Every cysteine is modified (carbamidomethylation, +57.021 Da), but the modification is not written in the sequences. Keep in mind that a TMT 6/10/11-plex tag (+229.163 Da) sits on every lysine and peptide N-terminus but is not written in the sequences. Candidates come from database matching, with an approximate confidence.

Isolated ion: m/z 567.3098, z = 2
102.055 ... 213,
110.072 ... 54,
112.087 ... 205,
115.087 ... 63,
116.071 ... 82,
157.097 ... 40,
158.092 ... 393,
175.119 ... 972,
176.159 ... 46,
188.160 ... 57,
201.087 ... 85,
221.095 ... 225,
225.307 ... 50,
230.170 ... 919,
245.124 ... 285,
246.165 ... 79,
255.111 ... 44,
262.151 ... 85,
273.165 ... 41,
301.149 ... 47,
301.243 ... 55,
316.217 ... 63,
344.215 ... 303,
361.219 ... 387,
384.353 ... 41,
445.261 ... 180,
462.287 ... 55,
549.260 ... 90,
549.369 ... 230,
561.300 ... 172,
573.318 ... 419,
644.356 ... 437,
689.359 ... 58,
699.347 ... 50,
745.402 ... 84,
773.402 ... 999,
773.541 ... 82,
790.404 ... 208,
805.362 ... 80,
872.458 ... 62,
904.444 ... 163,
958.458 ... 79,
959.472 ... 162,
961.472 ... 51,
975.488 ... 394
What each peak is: 102.055 imm(E), 112.087 imm(R-NH3), 158.092 y1-NH3, 175.119 y1, 201.087 internal-AE, 230.170 tag ion, 245.124 y2-NH3, 262.151 y2, 301.149 internal-TQA, 316.217 a1, 344.215 b1, 361.219 y3, 445.261 b2, 561.300 y5, 573.318 b3, 644.356 b4, 689.359 y6, 745.402 a5, 773.402 b5, 790.404 y7
First choice: NTQAEVSR, probability 0.99
Calculated monoisotopic mass: 1132.6039 Da
Matched intensity: 73%
Backbone bonds with an ion: 7 of 7
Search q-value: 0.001
From protein: Ribosomal protein S6 kinase alpha-4 (RPS6KA4, O75676)
Protein positions: 245-252
Species: Homo sapiens
Residues the ladder does not order: none

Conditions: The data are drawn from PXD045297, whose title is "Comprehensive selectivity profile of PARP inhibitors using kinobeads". Organism of origin: Homo sapiens. The digesting enzyme was trypsin.